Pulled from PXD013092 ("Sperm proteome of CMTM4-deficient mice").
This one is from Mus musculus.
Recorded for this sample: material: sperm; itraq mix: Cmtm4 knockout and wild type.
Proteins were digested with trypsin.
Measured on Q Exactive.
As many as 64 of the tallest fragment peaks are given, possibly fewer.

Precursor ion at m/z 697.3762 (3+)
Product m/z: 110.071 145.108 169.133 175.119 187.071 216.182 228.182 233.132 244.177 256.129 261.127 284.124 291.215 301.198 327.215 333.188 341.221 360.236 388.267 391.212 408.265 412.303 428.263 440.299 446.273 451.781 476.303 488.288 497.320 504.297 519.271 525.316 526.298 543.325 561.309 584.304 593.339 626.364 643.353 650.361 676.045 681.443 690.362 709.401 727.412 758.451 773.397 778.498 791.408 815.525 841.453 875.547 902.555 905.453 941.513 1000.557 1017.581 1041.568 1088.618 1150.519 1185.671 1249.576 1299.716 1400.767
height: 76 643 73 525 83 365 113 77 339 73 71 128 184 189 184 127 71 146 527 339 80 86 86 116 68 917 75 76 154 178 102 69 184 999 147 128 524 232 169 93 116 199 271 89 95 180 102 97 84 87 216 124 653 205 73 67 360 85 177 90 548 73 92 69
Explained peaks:
* 175.119 = y1 +R
* 446.273 = y4 +GTI
* 543.325 = y5 +P
* 815.525 = y6 +K(+144.10)
* 408.265 = y6^2
* 902.555 = y7 +S
* 451.781 = y7^2
* 1017.581 = y8 +D
* 1088.618 = y9 +A
* 1185.671 = y10 +P
* 593.339 = y10^2
* 1299.716 = y11 +N
* 650.361 = y11^2
* 1400.767 = y12 +T
* 244.177 = b1 +(+144.10)-V
* 391.212 = b2 +M(+15.99)
* 504.297 = b3 +L
* 690.362 = b5 +GE
* 791.408 = b6 +T
* 905.453 = b7 +N
* 428.263 = y4-18
* 525.316 = y5-18
* 526.298 = y5-17
* 1000.557 = y8-17
* 841.453 = y15-18^2
* 327.215 = b2-64
* 440.299 = b3-64
* 497.320 = b4-64
* 626.364 = b5-64
* 727.412 = b6-64
* 773.397 = b6-18
* 216.182 = a1
* 476.303 = a3
* 676.045 = precursor-64^3
* 187.071 = int(GE)
* 233.132 = int(M(+15.99)L-28)
* 256.129 = int(PGT)
* 261.127 = int(M(+15.99)L)
* 284.124 = int(PAD)
* 360.236 = int(SK(+144.10))
* 643.353 = int(PADSK(+144.10))
* 145.108 = intact tag
Call: (+144.10)-VM(+15.99)LGETNPADSK(+144.10)PGTIR
Probability: 0.99
Modified residues: an iTRAQ 4-plex tag on the N-terminus, oxidation on M2 and an iTRAQ 4-plex tag on K12
Chemical formula: C83[13C]6H152N24[15N]2O29S
Theoretical neutral mass: 2089.1081 Da
Share of listed intensity explained: 78%
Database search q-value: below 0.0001
Precursor neutral mass: 2089.107 Da